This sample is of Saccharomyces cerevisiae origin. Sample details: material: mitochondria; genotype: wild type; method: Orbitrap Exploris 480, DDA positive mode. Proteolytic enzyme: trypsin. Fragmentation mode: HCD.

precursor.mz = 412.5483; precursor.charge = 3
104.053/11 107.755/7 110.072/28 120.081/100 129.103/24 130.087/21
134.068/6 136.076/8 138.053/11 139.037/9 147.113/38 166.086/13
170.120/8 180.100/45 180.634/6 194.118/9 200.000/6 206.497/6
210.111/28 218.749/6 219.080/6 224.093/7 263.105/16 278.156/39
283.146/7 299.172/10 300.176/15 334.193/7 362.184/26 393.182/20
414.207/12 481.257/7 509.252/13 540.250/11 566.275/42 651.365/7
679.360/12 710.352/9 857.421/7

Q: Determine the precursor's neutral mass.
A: Subtract 1.00728 from the m/z and multiply the result by 3: 1234.623 Da.

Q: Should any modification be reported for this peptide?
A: The answer is no.

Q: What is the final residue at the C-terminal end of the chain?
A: That is lysine (K).

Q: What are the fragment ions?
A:
104.053	imm(M)
110.072	imm(H)
120.081	imm(F)
129.103	y1-18
130.087	y1-17
147.113	y1
263.105	internal FD
278.156	y2
283.146	b5-18^2+
362.184	b3-17
393.182	y3
509.252	b4-17
540.250	y4
566.275	b5-17
679.360	b6-17
710.352	y6
857.421	y7

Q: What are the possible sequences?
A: QLHFGLFDMK (99%)

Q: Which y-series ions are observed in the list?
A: y1, y2, y3, y4, y6 and y7.